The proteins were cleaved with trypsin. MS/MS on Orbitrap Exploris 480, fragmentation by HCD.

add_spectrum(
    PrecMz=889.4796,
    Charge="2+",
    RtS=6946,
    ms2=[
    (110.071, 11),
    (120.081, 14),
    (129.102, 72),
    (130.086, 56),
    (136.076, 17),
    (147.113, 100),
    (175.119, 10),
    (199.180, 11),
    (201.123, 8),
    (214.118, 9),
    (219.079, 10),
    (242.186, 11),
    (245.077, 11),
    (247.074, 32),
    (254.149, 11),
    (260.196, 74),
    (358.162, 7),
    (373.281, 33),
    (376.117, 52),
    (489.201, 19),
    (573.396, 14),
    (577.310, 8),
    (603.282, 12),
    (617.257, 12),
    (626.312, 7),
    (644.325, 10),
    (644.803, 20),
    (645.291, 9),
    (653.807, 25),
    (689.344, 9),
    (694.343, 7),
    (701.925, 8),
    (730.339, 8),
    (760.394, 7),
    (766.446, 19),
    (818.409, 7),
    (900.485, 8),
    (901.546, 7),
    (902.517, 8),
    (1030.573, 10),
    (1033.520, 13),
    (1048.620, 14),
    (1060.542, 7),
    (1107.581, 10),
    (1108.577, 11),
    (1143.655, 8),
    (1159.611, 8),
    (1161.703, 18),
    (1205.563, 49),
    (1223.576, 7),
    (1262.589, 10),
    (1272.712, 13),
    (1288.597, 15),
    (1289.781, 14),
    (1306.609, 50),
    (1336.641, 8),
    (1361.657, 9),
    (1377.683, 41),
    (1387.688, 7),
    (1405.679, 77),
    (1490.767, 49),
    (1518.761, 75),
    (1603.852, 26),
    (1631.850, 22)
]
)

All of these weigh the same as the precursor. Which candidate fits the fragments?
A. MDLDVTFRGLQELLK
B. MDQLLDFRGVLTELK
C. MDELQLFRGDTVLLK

C
Number of matched b and y ions: 8 for A, 6 for B and 22 for C.

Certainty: confident, 99%
Fragment annotation: 120.081 imm F, 129.102 y1-H2O, 130.086 y1-NH3, 147.113 y1, 201.123 int. TV, 219.079 a2, 242.186 y2-H2O, 245.077 int. DE, 247.074 b2, 260.196 y2, 358.162 int. DEL, 373.281 y3, 376.117 b3, 489.201 b4, 573.396 y5, 603.282 b10++, 617.257 b5, 644.803 b11-H2O++, 645.291 b11-NH3++, 653.807 b11++, 694.343 b12-H2O++, 701.925 y12++, 730.339 b6, 766.446 y13++, 901.546 y8, 1033.520 b8, 1048.620 y9, 1161.703 y10, 1205.563 b10, 1288.597 b11-H2O, 1306.609 b11, 1377.683 a12, 1405.679 b12, 1490.767 a13, 1518.761 b13, 1603.852 a14, 1631.850 b14